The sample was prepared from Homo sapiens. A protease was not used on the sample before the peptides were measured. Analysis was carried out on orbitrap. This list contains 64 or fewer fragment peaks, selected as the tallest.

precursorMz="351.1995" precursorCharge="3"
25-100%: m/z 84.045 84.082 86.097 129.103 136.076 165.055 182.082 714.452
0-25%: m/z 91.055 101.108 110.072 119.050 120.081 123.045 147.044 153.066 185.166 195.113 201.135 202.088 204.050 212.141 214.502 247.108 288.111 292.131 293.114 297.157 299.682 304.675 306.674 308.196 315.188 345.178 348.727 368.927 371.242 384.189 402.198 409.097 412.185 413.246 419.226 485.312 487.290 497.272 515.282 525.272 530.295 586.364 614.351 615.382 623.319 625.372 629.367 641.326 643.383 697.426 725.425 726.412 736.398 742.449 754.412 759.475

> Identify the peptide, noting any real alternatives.
KTDGKIVQY - confident

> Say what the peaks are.
84.045 is Q-17 immonium, 84.082 is K-17 immonium, 86.097 is L/I immonium, 101.108 is a1, 136.076 is Y immonium, 182.082 is y1, 212.141 is b2-18, 292.131 is y2-18, 293.114 is y2-17, 345.178 is b3, 384.189 is b4-18, 402.198 is b4, 530.295 is b5, 615.382 is a6, 625.372 is b6-18, 643.383 is b6, 714.452 is a7, 725.425 is b7-17, 742.449 is b7

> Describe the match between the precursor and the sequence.
Calculated m/z: 351.1976; error: +5.4 ppm.

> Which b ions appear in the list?
b3, b4, b5, b6 and b7.

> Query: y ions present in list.
y1.

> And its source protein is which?
BRCA1-associated protein (BRAP, Q7Z569), residues 381 to 389.